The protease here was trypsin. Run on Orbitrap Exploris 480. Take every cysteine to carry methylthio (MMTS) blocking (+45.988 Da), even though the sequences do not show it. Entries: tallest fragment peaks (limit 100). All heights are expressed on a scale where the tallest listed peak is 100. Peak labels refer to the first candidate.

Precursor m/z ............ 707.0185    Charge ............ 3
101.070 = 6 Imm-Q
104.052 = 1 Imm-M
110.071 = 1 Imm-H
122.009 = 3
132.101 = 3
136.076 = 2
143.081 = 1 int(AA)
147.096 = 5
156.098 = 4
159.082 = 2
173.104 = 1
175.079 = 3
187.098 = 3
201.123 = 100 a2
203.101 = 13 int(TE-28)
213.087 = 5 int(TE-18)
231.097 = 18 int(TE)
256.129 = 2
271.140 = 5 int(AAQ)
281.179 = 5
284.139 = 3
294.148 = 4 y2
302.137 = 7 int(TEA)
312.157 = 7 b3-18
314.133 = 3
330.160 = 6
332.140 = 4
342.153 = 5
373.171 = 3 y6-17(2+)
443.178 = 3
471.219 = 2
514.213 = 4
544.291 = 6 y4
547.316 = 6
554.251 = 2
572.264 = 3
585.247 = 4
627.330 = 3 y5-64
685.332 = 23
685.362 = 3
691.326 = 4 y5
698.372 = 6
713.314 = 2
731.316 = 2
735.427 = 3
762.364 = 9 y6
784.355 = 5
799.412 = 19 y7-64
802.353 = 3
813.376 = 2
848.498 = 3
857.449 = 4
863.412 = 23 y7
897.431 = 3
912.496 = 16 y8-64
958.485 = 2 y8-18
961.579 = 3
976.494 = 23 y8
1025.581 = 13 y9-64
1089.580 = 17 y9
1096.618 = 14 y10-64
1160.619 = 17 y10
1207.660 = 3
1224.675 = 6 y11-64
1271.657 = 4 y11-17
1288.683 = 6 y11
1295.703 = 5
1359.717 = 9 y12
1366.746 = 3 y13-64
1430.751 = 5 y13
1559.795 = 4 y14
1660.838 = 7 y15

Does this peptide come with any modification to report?
Affirmative: oxidation on M15 and oxidation on M18.

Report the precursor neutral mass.
Result 2118.034 Da; calc: (m/z − 1.00728) × 3.

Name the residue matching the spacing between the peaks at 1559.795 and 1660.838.
For a gap of 101.043, the match is threonine (T), with residue mass 101.048.

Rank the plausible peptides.
DITETEAAQALLTAM(ox)HLM(ox)K
Reliability: confident
Other contenders: none close

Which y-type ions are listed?
y2, y4, y5, y6, y7, y8, y9, y10, y11, y12, y13, y14 and y15.

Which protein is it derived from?
Guanylate cyclase (EOD39_8564, A0A662YZ26, Acipenser ruthenus), residues 1670 to 1688; the same sequence is also encoded elsewhere (other genes: 2).

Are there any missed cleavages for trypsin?
None present.

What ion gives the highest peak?
For m/z 201.123, the assignment is a2: the first 2 residues (DI), charge 1+, minus CO.